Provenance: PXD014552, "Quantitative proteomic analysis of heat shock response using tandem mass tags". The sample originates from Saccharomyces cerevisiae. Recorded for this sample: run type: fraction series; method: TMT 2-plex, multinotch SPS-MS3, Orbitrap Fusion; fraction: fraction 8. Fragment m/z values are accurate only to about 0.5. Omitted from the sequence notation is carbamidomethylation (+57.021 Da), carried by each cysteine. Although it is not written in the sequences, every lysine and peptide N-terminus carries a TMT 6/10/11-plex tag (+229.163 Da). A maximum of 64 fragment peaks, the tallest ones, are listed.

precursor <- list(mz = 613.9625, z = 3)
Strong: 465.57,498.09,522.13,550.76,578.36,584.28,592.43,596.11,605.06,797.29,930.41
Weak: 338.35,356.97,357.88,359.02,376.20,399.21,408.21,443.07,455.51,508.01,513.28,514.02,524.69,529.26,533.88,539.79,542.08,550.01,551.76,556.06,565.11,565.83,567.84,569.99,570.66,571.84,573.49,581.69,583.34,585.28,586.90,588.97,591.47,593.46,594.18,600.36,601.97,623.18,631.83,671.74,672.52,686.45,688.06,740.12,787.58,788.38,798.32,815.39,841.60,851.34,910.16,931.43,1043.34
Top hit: NVENEDIGELCYR
Certainty: almost certain, 99%
PTMs: only the fixed ones; Mass error: -0.8 ppm; Intensity explained: 31%; Cleavages seen: 6 of 12; Taxon: Saccharomyces cerevisiae; Measured neutral mass: 1838.866 Da
Fragment ions: 498.09 is y3 +CYR; 740.12 is y5 +EL; 797.29 is y6 +G; 443.07 is b2 +NV; 815.39 is b5 +ENE; 930.41 is b6 +D; 465.57 is b6(2+); 1043.34 is b7 +I; 522.13 is b7(2+); 550.76 is b8(2+) +G; 671.74 is b10(2+) +EL; 931.43 is b6 13C